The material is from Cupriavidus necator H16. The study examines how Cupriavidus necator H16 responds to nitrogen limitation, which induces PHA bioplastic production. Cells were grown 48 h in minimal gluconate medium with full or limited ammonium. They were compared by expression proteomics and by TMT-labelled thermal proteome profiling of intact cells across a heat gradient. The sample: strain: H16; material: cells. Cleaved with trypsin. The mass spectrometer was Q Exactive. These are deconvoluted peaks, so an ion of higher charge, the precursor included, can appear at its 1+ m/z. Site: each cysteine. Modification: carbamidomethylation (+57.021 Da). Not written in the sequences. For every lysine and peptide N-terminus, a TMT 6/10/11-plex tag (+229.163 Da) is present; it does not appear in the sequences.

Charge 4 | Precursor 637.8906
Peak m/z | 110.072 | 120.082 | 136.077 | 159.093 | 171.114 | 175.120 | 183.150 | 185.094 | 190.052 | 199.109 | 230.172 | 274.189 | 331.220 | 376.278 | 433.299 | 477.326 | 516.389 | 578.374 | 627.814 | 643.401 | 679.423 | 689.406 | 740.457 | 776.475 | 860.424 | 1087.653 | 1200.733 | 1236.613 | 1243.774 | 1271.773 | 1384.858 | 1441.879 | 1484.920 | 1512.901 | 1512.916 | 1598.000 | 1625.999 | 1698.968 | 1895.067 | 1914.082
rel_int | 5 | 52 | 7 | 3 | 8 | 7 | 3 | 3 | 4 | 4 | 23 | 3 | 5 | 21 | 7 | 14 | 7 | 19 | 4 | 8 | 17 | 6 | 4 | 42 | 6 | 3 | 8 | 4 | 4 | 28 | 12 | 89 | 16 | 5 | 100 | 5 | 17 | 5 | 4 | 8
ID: VAAIRPSYLALGAIFPTTTK
Probability correct: 90%
Molecular formula: C114[13C]8H200N26[15N]2O30 | Theoretical neutral mass: 2547.5194 Da | Mass error: +5.4 ppm | Explained intensity: 83% | Bonds covered: 12 of 19 | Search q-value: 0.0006 | Protein match: Thiamine monophosphate synthase (thiE, Q0KF30) | Residues: 285-304 | Order not fixed by the main ion series: V1-Y8
Peak annotations: 120.082 immonium F, 136.077 immonium Y, 171.114 int. LG, 185.094 int. PS, 199.109 int. PT, 230.172 cleaved tag, 376.278 y1, 477.326 y2, 578.374 y3, 679.423 y4, 776.475 y5, 1087.653 b8, 1200.733 b9, 1243.774 a10, 1271.773 b10, 1384.858 b11, 1441.879 b12, 1484.920 a13, 1512.916 b13, 1598.000 a14, 1625.999 b14